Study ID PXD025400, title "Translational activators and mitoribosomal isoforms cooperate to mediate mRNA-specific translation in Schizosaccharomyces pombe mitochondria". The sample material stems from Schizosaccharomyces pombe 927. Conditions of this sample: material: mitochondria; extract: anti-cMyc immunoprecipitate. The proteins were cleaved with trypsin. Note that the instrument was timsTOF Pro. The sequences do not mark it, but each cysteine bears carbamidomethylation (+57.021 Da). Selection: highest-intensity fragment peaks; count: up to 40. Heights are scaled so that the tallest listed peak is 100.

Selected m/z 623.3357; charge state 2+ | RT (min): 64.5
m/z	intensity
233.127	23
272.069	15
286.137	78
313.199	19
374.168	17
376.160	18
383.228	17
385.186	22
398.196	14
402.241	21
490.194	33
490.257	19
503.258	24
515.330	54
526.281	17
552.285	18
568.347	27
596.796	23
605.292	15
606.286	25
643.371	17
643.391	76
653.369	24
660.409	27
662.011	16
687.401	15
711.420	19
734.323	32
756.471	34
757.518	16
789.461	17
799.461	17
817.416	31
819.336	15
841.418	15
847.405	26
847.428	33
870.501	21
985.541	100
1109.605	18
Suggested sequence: M(ox)IDNIQINIR, near certain, 99%
PTMs: oxidation on M1; Monoisotopic mass: 1244.6547 Da; Precursor mass error: +1.7 ppm; Cleavages seen: 6 of 9; From protein: Intermembrane lipid transfer protein vps1302 (vps1302, O42926); Taxon: Schizosaccharomyces pombe
Peak annotations: 402.241 y(3) | 515.330 y(4) | 643.391 y(5) | 756.471 y(6) | 870.501 y(7) | 985.541 y(8) | 376.160 b(3) | 490.194 b(4) | 233.127 a(2)